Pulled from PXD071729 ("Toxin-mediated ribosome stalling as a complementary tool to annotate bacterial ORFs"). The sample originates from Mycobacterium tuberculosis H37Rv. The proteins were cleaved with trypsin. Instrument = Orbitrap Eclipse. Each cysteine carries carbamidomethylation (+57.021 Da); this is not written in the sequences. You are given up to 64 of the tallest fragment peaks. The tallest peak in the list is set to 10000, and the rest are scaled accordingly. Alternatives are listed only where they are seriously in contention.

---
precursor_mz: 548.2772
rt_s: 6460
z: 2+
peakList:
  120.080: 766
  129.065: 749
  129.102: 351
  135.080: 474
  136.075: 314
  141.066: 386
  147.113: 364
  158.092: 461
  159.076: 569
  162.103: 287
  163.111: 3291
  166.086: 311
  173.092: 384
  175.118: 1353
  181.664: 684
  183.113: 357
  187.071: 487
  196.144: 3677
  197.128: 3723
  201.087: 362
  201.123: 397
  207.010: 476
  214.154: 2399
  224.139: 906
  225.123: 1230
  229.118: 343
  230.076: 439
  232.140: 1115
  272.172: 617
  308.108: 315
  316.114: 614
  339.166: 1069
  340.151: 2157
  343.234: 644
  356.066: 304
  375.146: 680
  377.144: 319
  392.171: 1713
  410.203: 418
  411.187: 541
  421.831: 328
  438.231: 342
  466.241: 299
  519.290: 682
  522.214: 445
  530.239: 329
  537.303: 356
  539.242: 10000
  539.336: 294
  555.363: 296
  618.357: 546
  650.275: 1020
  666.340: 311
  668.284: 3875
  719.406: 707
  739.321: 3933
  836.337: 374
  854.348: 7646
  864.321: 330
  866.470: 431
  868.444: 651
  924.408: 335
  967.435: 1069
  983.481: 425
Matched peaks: [(175.118, "y1 +R"), (519.290, "y5"), (618.357, "y6 +V"), (719.406, "y7 +T"), (866.470, "y8 +F"), (230.076, "b2 +ND"), (377.144, "b3 +F"), (158.092, "y1-NH3"), (120.080, "F immonium")]
Candidate: NDFTVSAVSR (90%)
PTMs: none
Elemental formula: C46H74N14O17
Calculated monoisotopic mass: 1094.5356 Da
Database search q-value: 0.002
Protein match: Cell division protein CrgA (crgA, P9WP57)
Measured neutral mass: 1094.540 Da
Another precursor seems to contribute: QLDAEFCGR, 2+, precursor 548.25. Ions: y2 232.140, y3 392.171, y5 668.284, y6 739.321, y7 854.348